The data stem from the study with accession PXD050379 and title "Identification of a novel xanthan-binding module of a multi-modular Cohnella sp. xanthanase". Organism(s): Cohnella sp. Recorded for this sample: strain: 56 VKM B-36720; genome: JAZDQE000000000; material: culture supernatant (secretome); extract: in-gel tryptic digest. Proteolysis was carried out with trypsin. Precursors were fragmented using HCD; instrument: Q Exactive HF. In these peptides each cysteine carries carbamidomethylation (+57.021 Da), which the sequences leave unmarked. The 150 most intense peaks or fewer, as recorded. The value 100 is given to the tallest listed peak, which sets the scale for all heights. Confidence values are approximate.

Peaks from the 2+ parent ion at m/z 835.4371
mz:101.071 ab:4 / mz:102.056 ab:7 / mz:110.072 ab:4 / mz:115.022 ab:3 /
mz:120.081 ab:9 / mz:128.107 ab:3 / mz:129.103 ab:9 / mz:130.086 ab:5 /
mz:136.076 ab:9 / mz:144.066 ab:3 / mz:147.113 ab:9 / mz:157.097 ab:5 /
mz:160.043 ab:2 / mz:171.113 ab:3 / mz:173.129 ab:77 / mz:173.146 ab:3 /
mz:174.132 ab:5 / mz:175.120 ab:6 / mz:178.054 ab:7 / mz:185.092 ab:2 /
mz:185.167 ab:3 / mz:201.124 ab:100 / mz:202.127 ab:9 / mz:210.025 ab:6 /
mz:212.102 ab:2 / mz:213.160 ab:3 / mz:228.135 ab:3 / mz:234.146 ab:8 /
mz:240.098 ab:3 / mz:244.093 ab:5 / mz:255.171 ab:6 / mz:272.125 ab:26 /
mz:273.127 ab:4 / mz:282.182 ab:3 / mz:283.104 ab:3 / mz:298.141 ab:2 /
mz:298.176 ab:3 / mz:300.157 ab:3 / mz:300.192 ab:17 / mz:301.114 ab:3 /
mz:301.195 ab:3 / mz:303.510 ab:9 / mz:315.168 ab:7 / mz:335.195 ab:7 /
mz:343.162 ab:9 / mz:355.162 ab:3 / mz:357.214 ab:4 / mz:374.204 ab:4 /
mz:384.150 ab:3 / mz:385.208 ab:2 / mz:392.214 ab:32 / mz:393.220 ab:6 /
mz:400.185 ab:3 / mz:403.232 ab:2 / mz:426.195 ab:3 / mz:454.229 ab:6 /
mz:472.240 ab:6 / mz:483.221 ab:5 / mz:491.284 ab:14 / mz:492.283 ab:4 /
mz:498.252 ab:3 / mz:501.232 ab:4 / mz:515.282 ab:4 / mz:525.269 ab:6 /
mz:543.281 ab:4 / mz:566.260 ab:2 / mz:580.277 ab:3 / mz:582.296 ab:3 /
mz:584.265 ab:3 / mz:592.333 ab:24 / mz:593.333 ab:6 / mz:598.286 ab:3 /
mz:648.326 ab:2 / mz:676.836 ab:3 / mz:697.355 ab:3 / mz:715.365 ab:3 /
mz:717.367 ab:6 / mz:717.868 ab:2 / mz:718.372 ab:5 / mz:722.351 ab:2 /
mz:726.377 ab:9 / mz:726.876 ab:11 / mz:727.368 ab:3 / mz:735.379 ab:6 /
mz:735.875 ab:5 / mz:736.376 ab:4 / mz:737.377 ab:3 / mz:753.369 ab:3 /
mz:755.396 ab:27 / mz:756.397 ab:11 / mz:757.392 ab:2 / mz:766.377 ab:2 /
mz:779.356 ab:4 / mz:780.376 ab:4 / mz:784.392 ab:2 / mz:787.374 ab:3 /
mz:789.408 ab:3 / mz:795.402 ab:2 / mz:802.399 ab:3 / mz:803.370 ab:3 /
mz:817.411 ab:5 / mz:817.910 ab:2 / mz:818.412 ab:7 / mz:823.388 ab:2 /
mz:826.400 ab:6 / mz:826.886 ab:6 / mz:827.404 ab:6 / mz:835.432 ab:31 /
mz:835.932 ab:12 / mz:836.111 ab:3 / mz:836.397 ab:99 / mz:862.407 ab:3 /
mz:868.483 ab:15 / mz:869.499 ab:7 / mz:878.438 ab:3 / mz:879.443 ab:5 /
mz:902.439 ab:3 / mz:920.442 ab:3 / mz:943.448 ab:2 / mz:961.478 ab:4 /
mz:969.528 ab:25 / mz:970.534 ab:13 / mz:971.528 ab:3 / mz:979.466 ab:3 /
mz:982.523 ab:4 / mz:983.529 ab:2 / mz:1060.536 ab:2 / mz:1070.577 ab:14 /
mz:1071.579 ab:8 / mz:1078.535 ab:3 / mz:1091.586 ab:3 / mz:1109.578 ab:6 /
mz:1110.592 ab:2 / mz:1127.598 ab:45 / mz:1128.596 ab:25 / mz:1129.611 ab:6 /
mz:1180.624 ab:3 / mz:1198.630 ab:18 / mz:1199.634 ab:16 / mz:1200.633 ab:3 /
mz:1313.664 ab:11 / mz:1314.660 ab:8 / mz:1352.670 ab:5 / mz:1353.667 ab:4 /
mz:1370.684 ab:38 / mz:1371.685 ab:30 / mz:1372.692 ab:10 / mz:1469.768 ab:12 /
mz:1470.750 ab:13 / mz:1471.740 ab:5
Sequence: SIVGDAGTTLYTVGTSK (prob. 99%)
Elemental formula: C72H120N18O27 | Calculated monoisotopic mass: 1668.8570 Da | Error: +1.6 ppm | Matched intensity: 66% | Source protein: Diaminopimelate decarboxylase (lysA, A0ABT6TF09) | Stretches of unproven order: S1-I2
Fragment assignments:
b2+ 201.124
a2+ 173.129
y11+ 1127.598
y14+ 1370.684
y4+ 392.214
y14+ M+1 1371.685
y7+ 755.396
int. VGD 272.125
y11+ M+1 1128.596
y9+ 969.528
y6+ 592.333
y12+ 1198.630
b3+ 300.192
y12+ M+1 1199.634
y8+ 868.483
y10+ 1070.577
y5+ 491.284
y9+ M+1 970.534
y15+ 1469.768
y7+ M+1 756.397
y15-NH3++ 726.876
y13+ 1313.664
y14+ M+2 1372.692
y1-H2O+ 129.103
y15-H2O++ 726.377
imm. Y 136.076
y1+ 147.113
b2+ M+1 202.127
int. VGDA 343.162
y10+ M+1 1071.579
y13+ M+1 1314.660
y2+ 234.146
y3+ 335.195
y4+ M+1 393.220
b5+ 472.240
y15++ 735.379
y11-H2O+ 1109.578
b6-H2O+ 525.269
b5-H2O+ 454.229
y6+ M+1 593.333
int. GDA 244.093
a2+ M+1 174.132
int. VG 157.097
y14-H2O+ 1352.670
y15++ M+1 735.875
y1-NH3+ 130.086
b4+ 357.214
y4-H2O+ 374.204
y15++ M+2 736.376
y14-H2O+ M+1 1353.667
int. VGD M+1 273.127
a6+ 515.282
b6+ 543.281
y5+ M+1 492.283
b3-H2O+ 282.182
b3+ M+1 301.195
int. GDAG 301.114
y12-H2O+ 1180.624
b11+ 1078.535
y12+ M+2 1200.633
y14-H2O++ 676.836
int. IV-CO 185.167
b7-H2O+ 582.296
b9+ 802.399
int. IV 213.160
b11-H2O+ 1060.536
b9-H2O+ 784.392
int. IVGD 385.208
y13-H2O++ 648.326